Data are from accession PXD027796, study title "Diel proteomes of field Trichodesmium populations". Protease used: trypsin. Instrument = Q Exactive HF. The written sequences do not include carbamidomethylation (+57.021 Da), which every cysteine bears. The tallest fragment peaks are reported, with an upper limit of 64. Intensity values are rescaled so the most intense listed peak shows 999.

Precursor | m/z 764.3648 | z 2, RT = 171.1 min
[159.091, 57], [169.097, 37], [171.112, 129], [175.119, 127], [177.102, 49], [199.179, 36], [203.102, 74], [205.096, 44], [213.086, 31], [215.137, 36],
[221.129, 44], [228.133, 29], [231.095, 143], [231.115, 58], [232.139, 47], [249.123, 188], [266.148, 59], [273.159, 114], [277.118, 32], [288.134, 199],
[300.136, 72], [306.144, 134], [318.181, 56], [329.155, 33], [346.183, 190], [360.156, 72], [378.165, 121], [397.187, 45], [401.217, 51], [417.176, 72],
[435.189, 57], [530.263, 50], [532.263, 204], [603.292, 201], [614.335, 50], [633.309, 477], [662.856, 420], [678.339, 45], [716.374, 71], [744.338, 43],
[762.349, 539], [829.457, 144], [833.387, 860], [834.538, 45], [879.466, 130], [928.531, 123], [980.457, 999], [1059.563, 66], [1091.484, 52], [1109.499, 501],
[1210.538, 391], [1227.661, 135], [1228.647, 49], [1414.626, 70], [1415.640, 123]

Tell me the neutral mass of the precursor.
1526.715 Da, found by subtracting 1.00728 from the m/z and multiplying the difference by 2.

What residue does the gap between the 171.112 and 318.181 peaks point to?
The residue mass of phenylalanine (F) is 147.068, which matches the gap of 147.069.

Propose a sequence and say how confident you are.
LGFTEFAETWNGR (99%)

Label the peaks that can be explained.
  980.457 y_8
  833.387 y_7
  762.349 y_6
  1109.499 y_9
  633.309 y_5
  1210.538 y_10
  532.263 y_4
  288.134 internal-TW
  346.183 y_3
  249.123 internal-FT
  231.095 internal-TE
  306.144 internal-GFT
  171.112 b_2
  175.119 y_1
  378.165 internal-FTE
  203.102 internal-TE-CO
  360.156 internal-FTE-H2O
  417.176 internal-ETW
  1414.626 y_12
  231.115 internal-FT-H2O
  435.189 internal-GFTE
  159.091 imm(W)
  318.181 b_3
  1091.484 y_9-H2O
  401.217 b_4-H2O
  530.263 b_5-H2O
  177.102 internal-GF-CO
  232.139 y_2
  205.096 internal-GF
  221.129 internal-FT-CO
  744.338 y_6-H2O
  329.155 y_3-NH3
  277.118 internal-EF
  213.086 internal-TE-H2O

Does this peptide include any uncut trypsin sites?
Missed sites: 0.

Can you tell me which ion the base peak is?
The ion y_8 accounts for m/z 980.457: the last 8 residues (FAETWNGR), charge 1+.